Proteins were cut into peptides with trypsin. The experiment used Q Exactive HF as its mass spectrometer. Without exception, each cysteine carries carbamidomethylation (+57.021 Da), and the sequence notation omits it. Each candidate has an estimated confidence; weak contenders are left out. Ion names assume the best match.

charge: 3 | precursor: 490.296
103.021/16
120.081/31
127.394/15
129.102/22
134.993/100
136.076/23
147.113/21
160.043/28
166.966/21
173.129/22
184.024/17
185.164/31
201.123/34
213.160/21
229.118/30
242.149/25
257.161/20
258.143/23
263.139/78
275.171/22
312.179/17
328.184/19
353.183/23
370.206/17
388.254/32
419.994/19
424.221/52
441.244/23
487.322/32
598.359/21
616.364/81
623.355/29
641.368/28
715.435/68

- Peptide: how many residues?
  Residue count: 13.

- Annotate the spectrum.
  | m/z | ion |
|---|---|
| 147.11 | y1 |
| 275.17 | y2 |
| 388.25 | y3 |
| 487.32 | y4 |
| 616.36 | y5 |
| 715.44 | y6 |
| 370.21 | b3 |
| 441.24 | b4 |
| 641.37 | b6 |
| 129.10 | y1-H2O |
| 257.16 | y2-H2O |
| 258.14 | y2-NH3 |
| 598.36 | y5-H2O |
| 353.18 | b3-NH3 |
| 424.22 | b4-NH3 |
| 623.36 | b6-H2O |
| 173.13 | int LS-CO |
| 185.16 | int LV-CO |
| 201.12 | int LS |
| 213.16 | int LV |
| 229.12 | int VE |
| 242.15 | int QL |
| 328.18 | int VEV |

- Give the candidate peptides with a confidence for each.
  QQLALSLVEVLQK
Posterior probability: 0.99

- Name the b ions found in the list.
  b3, b4 and b6.

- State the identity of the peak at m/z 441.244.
  The identity of the m/z 441.244 peak is b4: the first 4 residues (QQLA), charge 1+.

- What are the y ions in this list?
  y1, y2, y3, y4, y5 and y6.

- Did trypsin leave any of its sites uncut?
  It has none.